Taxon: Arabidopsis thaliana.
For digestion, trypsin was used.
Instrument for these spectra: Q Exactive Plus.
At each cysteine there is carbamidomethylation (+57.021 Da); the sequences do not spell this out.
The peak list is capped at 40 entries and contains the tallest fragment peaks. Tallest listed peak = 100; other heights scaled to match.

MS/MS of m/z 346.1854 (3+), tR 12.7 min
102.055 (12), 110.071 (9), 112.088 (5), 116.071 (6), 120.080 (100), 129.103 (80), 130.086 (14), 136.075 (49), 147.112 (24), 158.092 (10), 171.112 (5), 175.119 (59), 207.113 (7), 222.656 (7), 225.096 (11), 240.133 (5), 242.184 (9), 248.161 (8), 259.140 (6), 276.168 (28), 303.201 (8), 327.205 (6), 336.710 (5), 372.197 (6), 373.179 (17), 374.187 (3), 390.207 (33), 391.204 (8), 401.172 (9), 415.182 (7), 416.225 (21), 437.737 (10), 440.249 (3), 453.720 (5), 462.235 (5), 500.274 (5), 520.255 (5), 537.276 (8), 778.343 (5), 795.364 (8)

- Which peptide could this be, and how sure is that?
  * LKEEFNTR - 99%

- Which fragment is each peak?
  imm E 102.06, imm R-NH3 112.09, imm F 120.08, y1-NH3 158.09, y1 175.12, b2 242.18, y2-NH3 259.14, y2 276.17, y3-H2O 372.20, y3-NH3 373.18, y3 390.21, y7-NH3²⁺ 453.72, y7²⁺ 462.24, b4 500.27, y4-NH3 520.26, y4 537.28, y6-NH3 778.34, y6 795.36

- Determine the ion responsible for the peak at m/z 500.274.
  The peak at m/z 500.274 comes from b4, that is, the first 4 residues (LKEE), charge 1+.

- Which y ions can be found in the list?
  y1, y2, y3, y4, y6 and y7.

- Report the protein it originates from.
  Acetyl-coenzyme A carboxylase carboxyl transferase subunit alpha, chloroplastic (CAC3, Q9LD43), residues 519 to 526; it is shared, with other genes numbering 1.

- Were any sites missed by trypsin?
  1, namely after K2.